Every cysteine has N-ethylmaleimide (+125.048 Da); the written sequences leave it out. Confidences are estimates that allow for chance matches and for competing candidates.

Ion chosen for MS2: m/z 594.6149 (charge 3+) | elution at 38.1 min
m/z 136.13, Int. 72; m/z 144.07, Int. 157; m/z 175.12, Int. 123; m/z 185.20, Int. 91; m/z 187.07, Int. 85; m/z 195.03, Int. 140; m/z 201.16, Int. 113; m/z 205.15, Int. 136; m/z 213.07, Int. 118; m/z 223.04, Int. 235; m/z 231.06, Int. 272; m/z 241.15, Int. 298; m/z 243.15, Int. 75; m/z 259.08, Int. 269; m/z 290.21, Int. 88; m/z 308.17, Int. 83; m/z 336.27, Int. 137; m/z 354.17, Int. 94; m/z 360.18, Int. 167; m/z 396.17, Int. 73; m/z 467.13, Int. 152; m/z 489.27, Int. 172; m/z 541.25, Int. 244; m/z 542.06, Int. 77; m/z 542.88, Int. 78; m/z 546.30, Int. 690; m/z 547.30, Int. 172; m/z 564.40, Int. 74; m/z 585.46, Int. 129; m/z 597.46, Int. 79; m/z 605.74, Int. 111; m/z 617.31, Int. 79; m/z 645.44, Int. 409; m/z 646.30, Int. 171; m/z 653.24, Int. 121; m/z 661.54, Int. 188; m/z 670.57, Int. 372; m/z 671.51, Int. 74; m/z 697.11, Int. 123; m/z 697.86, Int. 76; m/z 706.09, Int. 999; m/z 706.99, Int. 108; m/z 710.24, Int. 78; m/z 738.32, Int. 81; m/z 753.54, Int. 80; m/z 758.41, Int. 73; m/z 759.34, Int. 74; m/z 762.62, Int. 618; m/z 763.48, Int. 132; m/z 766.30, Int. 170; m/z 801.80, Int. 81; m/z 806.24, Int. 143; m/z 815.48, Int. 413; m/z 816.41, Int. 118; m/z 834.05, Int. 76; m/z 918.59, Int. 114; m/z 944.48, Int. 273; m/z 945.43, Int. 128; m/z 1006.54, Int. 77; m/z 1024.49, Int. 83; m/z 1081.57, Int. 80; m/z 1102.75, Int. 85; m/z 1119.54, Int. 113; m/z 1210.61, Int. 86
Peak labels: y1 +R (175.12) | y3 +GQ (360.18) | y4 +E (489.27) | y5 +G (546.30) | y6 +V (645.44) | y7 +L (758.41) | y8 +G (815.48) | y9 +E (944.48) | y10 +H (1081.57) | y10^2 (541.25) | y11 +E (1210.61) | y11^2 (605.74) | y12^2 +E (670.57) | y13^2 +A (706.09) | y14^2 +L (762.62) | y15^2 +S (806.24) | b2 +(ac)-ES (259.08) | b9 (1024.49) | y14-H2O^2 (753.54) | b2-H2O (241.15) | b3-H2O (354.17) | b9-H2O (1006.54) | b10-H2O (1119.54) | a1 (144.07) | a2 (231.06) | y5 13C (547.30) | y6 13C (646.30) | y8 13C (816.41) | y9 13C (945.43)
Match: (ac)-ESLAEEHEGLVGEGQR, probability 80%
Observed mass: 1780.823 Da

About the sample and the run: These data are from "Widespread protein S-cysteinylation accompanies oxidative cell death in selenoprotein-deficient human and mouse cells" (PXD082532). The study's record names Homo sapiens and Mus musculus. Conditions of this sample: extract: in-gel tryptic digest. Cleaved with trypsin. Instrument: Orbitrap Fusion Lumos; fragmentation: HCD. Fragment tolerance: 0.5 m/z.